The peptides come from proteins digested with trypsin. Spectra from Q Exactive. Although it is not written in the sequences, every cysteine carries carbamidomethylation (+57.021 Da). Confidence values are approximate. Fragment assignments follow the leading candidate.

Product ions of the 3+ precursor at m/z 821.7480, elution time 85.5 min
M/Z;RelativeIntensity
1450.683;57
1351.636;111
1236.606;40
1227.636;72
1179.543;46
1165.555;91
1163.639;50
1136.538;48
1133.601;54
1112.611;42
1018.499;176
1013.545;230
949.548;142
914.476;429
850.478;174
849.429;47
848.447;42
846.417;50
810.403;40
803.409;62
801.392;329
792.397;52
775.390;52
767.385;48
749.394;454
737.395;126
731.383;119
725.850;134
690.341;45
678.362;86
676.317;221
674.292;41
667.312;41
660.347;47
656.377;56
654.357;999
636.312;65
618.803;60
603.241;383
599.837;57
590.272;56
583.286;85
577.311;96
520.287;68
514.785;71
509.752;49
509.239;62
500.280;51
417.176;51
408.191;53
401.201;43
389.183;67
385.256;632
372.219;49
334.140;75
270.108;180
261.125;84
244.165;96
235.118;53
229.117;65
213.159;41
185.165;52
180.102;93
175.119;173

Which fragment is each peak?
[(654.357, "y6"), (385.256, "y3"), (749.394, "b8"), (914.476, "y8"), (603.241, "PGDFAD internal"), (801.392, "y7"), (1013.545, "y9"), (676.317, "b14++"), (270.108, "PGD internal"), (1018.499, "b11"), (850.478, "y8-CH4SO"), (175.119, "y1"), (949.548, "y9-CH4SO"), (725.850, "b15++"), (737.395, "y7-CH4SO"), (731.383, "b8-H2O"), (1351.636, "b14"), (577.311, "PHISAA internal"), (1165.555, "b12"), (678.362, "b7"), (583.286, "b12++"), (261.125, "LM(ox) internal"), (334.140, "DFA internal"), (1227.636, "y11"), (520.287, "b5"), (618.803, "b13++"), (1450.683, "b15"), (235.118, "PH internal"), (185.165, "VL-CO internal"), (775.390, "b16++"), (500.280, "y4"), (417.176, "PGDF internal"), (1163.639, "y11-CH4SO"), (509.752, "b11++"), (660.347, "b7-H2O"), (401.201, "y7++"), (1112.611, "y10"), (667.312, "b14-H2O++"), (213.159, "VL internal"), (1236.606, "b13")]

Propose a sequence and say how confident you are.
- ATPHISAAPGDFADVVLM(ox)PGDPLR 99%